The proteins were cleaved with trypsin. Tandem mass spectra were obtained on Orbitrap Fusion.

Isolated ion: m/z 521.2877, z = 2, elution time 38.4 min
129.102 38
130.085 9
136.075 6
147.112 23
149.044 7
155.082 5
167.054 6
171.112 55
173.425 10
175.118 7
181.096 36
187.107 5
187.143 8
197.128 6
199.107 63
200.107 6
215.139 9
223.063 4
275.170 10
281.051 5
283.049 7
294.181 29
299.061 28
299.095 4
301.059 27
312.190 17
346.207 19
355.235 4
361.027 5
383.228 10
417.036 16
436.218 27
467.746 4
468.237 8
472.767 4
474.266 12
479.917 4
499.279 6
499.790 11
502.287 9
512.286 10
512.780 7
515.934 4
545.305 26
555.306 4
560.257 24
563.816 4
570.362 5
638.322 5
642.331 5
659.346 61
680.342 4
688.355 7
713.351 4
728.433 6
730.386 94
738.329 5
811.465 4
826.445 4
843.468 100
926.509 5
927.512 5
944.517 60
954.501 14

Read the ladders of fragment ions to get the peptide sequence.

Given a precursor m/z of 521.2877 and a charge of 2+, the neutral mass equals 1040.561 Da.

From the C-terminus, the y series, with water plus one proton (19.018) as its origin:
y1 147.112: +128.094 = K
y? 275.170: +128.058 = a gap that fits Q, or A + G (order open)
y? 346.207: +71.037 = A
y? 474.266: +128.059 = Q
y? 545.305: +71.039 = A
y? 659.346: +114.041 = N
y? 730.386: +71.040 = A
y? 843.468: +113.082 = L/I
y? 944.517: +101.049 = T
Intact peptide (MH+) less the final y ion: 97.05 = P

Reading the b ions from the N-terminus, with a proton (1.007) as the start:
b2 199.107: +198.100 = a gap that fits P + T (order open)
b3 312.190: +113.083 = L/I
b4 383.228: +71.038 = A

Putting the steps together: PTLANAQA(128.058 Da)K. This is not a full sequence. L = Leu or Ile.

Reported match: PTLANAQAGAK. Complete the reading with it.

128.058 Da is GA, whose residues add up to 128.059.
Peptide mass: 1040.561 Da (calculated).

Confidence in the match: 99%
Ions assigned: 147.112 -> y1, 275.170 -> y3, 346.207 -> y4, 474.266 -> y5, 545.305 -> y6, 659.346 -> y7, 730.386 -> y8, 843.468 -> y9, 944.517 -> y10, 472.767 -> y10^2+, 199.107 -> b2, 312.190 -> b3, 383.228 -> b4, 129.102 -> y1-H2O, 130.085 -> y1-NH3, 713.351 -> y8-NH3, 826.445 -> y9-NH3, 926.509 -> y10-H2O, 181.096 -> b2-H2O, 294.181 -> b3-H2O, 171.112 -> a2, 355.235 -> a4, 512.286 -> precursor-H2O^2+, 512.780 -> precursor-NH3^2+, 187.143 -> internal TL-CO, 197.128 -> internal TL-H2O, 215.139 -> internal TL, 927.512 -> y10-H2O isotope